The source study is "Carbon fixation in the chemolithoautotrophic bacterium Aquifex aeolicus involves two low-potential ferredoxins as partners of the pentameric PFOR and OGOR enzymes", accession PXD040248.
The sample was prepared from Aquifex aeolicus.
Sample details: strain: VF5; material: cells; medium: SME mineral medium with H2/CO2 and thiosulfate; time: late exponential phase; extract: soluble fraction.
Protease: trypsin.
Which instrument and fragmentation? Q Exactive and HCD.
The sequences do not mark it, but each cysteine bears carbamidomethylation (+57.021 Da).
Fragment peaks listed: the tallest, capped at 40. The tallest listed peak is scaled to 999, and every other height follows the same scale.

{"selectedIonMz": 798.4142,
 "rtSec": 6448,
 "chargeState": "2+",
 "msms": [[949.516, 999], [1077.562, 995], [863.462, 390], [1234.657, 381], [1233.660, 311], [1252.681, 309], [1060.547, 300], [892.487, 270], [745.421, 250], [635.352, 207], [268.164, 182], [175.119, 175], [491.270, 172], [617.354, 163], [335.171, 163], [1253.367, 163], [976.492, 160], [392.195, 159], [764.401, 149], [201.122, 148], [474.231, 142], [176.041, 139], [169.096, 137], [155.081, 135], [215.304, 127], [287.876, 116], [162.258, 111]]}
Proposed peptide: AGAYGVQGFGATIVER
Match confidence: fairly high
Alternative assignments: none
Precursor error: +2.2 ppm
Matched intensity: 55%
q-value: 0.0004
Taxon: Aquifex aeolicus
Residues the ladder does not order: A1-Y4, G5-V6, G10-A11, T12-E15
Annotated peaks: 175.119 y1 +R, 617.354 y5, 745.421 y7 +GA, 892.487 y8 +F, 949.516 y9 +G, 1077.562 y10 +Q, 1233.660 y12 +GV, 1060.547 y10-NH3, 1234.657 y12 13C